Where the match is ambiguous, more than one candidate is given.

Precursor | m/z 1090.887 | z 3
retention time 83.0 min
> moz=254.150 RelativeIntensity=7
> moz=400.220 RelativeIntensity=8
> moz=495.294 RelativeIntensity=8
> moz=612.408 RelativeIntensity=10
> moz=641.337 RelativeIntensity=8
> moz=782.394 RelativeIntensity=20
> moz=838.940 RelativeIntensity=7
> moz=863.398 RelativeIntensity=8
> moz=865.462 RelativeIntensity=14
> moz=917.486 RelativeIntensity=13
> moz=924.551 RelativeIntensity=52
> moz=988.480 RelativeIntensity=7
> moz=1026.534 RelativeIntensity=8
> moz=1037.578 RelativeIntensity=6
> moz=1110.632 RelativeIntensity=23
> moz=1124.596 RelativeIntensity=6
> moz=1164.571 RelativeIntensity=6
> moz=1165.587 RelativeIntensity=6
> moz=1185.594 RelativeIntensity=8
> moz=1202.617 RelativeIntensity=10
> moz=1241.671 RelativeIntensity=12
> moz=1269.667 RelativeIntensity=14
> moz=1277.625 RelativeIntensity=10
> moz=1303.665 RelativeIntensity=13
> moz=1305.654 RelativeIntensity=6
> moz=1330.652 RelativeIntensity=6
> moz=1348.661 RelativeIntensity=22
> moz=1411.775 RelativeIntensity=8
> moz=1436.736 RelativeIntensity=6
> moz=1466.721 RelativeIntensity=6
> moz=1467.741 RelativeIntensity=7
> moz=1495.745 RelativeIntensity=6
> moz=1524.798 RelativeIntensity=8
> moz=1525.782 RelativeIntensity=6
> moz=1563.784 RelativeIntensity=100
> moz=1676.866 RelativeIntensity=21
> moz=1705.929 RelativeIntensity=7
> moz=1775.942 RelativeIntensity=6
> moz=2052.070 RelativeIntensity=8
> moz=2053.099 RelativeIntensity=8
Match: LGASALMQGLADGYFVLPYTIGDYLSHEIR - 90%
Calculated monoisotopic mass: 3269.6431 Da
Share of listed intensity explained: 51%
Bond coverage: 11 of 29
Neutral mass: 3269.639 Da
Residues whose order the peaks leave open: L1-A5, L6-G13, I21-D23, Y24-L25, S26-R30
Fragment assignments:
641.337,y5
917.486,y7
1202.617,y10
1303.665,y11
1466.721,y12
1563.784,y13
782.394,y13++
1676.866,y14
838.940,y14++
1775.942,y15
400.220,b5
1185.594,b13
1348.661,b14
1305.654,y23-NH3++
495.294,b6-H2O
1330.652,b14-H2O

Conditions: The sample analysed here came from Maribacter sp. MAR_2009_72. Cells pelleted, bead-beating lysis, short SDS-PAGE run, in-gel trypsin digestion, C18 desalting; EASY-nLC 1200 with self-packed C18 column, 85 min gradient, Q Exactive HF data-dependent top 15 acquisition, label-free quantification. The proteins underwent trypsin digestion. Instrument used: Q Exactive HF. Fragmentation used: HCD.